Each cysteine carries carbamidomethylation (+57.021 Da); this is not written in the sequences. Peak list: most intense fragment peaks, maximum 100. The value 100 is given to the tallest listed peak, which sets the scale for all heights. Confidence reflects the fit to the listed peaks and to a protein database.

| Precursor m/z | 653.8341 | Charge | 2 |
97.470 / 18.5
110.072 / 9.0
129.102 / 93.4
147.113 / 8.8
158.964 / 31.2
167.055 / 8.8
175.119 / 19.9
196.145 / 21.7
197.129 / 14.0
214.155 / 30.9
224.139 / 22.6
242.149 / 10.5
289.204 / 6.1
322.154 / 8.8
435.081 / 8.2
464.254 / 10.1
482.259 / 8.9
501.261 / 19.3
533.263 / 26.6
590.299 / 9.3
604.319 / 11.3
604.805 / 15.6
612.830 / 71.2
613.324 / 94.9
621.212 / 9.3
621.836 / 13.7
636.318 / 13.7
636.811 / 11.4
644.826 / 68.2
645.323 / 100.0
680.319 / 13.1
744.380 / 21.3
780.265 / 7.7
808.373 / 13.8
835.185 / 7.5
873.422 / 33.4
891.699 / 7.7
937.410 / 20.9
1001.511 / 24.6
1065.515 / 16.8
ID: QLKEQQM(ox)VMR
Posterior probability: 0.90
Competing matches: (ac)-QAQM(ox)KVEKMR 0.05
The evidence is split between these peptides.
Elemental formula: C53H95N17O17S2
Precursor mass error: +0.2 ppm
Matched intensity: 48%
Bonds covered: 6 of 9
Measured neutral mass: 1305.654 Da
Order not shown by the fragments: Q1-L2, Q6-V8
Marked peaks for the first candidate:
175.119 y1
214.155 a2
224.139 b2-H2O
242.149 b2
482.259 b4-NH3
501.261 b8++
533.263 y8++
621.836 prec-CH4SO++
644.826 prec-H2O++
645.323 prec-NH3++
680.319 y5
744.380 y6-CH4SO
808.373 y6
873.422 y7-CH4SO
937.410 y7
1001.511 b8
1065.515 y8

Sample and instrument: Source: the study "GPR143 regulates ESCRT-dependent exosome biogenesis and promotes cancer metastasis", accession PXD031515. Sampled organism(s): Homo sapiens. Instrument: Q Exactive.